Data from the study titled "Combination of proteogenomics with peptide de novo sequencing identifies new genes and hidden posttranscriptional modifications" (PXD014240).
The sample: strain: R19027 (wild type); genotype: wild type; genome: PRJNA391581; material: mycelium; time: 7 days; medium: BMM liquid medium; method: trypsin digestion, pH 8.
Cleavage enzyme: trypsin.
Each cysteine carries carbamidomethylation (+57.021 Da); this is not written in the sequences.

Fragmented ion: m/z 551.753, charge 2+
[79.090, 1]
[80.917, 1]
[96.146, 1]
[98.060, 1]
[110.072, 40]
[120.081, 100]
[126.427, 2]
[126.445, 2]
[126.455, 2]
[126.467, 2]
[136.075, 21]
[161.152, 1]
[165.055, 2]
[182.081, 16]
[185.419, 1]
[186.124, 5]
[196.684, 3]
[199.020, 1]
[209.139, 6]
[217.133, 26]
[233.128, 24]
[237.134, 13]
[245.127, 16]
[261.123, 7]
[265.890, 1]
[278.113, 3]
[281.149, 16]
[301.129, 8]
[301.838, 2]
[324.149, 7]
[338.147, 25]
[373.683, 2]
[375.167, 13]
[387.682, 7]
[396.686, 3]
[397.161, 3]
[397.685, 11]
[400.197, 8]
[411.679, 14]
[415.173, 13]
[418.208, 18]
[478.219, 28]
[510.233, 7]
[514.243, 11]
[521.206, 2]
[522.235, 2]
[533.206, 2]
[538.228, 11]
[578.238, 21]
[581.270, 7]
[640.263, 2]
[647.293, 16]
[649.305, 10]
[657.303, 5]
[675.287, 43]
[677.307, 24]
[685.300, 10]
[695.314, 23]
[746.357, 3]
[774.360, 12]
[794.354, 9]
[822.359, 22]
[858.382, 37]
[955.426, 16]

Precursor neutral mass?
That works out to 1101.491 Da: (m/z − 1.00728) × 2.

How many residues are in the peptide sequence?
Peptide length = 8 residues.

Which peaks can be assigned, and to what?
mz,ion
182.081,y1 +Y
281.149,y2 +V
418.208,y3 +H
581.270,y4 +Y
695.314,y5 +N
858.382,y6 +Y
955.426,y7 +P
478.219,y7²⁺
245.127,b2 +FP
522.235,b4 +YN
685.300,b5 +Y
822.359,b6 +H
411.679,b6²⁺
400.197,y3-H2O
217.133,a2
657.303,a5
209.139,int(HV-CO)
233.128,int(PY-CO)
237.134,int(HV)
261.123,int(PY)
278.113,int(YN)
301.129,int(YH)
375.167,int(PYN)
415.173,int(NYH)
514.243,int(NYHV)
538.228,int(PYNY)
578.238,int(YNYH)
675.287,int(PYNYH)
774.360,int(PYNYHV)
110.072,Imm-H
120.081,Imm-F
136.075,Imm-Y

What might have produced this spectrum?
{"FPYNYHVY": "99%"}

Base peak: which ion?
Peak at m/z 120.081, assigned Imm-F: the immonium ion of phenylalanine.